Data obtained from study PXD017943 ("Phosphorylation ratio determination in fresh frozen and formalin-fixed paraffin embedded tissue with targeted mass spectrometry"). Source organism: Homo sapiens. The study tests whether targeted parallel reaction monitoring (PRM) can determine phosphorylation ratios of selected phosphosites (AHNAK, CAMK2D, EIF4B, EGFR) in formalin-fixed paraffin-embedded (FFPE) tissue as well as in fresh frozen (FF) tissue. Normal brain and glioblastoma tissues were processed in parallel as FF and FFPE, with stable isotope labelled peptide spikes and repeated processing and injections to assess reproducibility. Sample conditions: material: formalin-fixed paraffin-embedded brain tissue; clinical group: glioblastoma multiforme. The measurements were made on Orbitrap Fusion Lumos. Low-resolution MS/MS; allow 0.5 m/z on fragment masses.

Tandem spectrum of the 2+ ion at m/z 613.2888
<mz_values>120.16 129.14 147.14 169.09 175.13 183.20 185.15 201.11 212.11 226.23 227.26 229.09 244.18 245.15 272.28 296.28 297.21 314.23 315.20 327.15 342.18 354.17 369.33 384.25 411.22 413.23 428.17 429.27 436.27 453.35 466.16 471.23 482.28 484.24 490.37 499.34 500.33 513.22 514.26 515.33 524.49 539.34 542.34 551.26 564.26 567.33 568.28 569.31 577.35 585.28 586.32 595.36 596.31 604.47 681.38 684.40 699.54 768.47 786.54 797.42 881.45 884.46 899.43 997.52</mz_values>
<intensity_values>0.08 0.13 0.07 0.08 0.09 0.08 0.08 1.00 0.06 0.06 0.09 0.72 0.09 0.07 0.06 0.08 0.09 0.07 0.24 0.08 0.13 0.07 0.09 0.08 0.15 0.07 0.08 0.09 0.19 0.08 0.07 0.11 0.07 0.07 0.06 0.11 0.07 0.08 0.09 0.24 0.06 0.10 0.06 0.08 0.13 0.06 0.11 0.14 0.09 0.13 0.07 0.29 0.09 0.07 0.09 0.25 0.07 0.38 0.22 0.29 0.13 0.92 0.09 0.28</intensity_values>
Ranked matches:
* DLISLDSS(ph)PAK 95%
Mods: phosphorylation on S8; Monoisotopic mass: 1224.5639 Da; Source protein: Transcription factor SOX-13 (SOX13, Q9UN79); Position in protein: 379-389; Precursor neutral mass: 1224.563 Da
Ions assigned: 201.11 a2, 884.46 y8, 229.09 b2, 797.42 y7, 997.52 y9, 684.40 y6, 315.20 y3, 786.54 y8-98, 411.22 b4-18, 569.31 y5, 342.18 b3, 564.26 precursor-98^2, 129.14 y1-18, 471.23 y5-98, 499.34 y9^2, 297.21 y3-18, 429.27 b4, 384.25 y4-98, 551.26 y5-18, 482.28 y4, 314.23 a3, 604.47 precursor-18^2, 699.54 y7-98, 147.14 y1, 524.49 b5-18, 542.34 b5, 212.11 b2-17